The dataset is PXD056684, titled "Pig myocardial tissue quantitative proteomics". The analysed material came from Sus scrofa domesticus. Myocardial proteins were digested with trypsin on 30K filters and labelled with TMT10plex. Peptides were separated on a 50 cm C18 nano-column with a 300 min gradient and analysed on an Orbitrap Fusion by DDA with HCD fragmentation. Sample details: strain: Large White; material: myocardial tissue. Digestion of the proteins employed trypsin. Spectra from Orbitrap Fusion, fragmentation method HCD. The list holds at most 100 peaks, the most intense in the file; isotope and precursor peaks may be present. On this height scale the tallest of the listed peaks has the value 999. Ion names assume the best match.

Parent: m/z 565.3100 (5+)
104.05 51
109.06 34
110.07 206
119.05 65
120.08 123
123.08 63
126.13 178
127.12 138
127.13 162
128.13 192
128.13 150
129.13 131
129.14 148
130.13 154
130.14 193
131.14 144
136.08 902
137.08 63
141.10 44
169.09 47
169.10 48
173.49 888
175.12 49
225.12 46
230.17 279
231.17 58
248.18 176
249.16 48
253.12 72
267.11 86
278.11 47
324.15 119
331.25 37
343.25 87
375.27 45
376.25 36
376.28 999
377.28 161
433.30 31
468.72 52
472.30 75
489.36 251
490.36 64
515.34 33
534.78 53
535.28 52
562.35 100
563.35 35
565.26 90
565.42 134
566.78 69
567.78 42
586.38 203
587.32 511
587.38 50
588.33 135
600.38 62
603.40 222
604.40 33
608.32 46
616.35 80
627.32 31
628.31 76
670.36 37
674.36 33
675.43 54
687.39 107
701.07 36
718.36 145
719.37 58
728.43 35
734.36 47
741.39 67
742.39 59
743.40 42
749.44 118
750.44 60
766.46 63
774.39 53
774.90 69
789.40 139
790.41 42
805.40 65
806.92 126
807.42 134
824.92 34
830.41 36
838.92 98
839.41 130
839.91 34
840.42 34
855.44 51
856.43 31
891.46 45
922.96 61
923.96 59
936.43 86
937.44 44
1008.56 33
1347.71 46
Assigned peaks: 376.28 y1 +K(+229.16); 489.36 y2 +L; 603.40 y3 +N; 766.46 y4 +Y; 343.25 b1 +(+229.16)-I; 472.30 b2 +E; 587.32 b3 +D; 718.36 b4 +M; 789.40 b5 +A; 936.43 b6 +M(+15.99); 774.39 b11^2; 838.92 b12^2 +E; 922.96 b14^2 +PA; 586.38 y3-NH3; 749.44 y4-NH3; 1008.56 y15-H2O^2; 141.10 internal PA-CO; 169.10 internal PA; 267.11 internal HE; 278.11 internal YN; 104.05 immonium M; 110.07 immonium H; 120.08 immonium F; 136.08 immonium Y; 230.17 tag ion; 126.13 reporter; 127.12 reporter; 127.13 reporter; 128.13 reporter; 128.13 reporter; 129.13 reporter; 129.14 reporter; 130.13 reporter; 130.14 reporter; 131.14 reporter; 137.08 immonium Y iso1; 231.17 tag ion iso1; 377.28 y1 iso1; 490.36 y2 iso1; 587.38 y3-NH3 iso1; 588.33 b3 iso1; 604.40 y3 iso1; 719.37 b4 iso1; 750.44 y4-NH3 iso1; 774.90 b11^2 iso1; 790.41 b5 iso1; 839.41 b12^2 iso1; 839.91 b12^2 iso2; 840.42 b12^2 iso3; 937.44 b6 iso1
Peptide: (+229.16)-IEDMAM(+15.99)LTFLHEPAVLYNLK(+229.16)
Probability: 70%
Not ruled out: (+229.16)-IEDM(+15.99)AMLTFLHEPAVLYNLK(+229.16) 30%
Observed mass: 2821.514 Da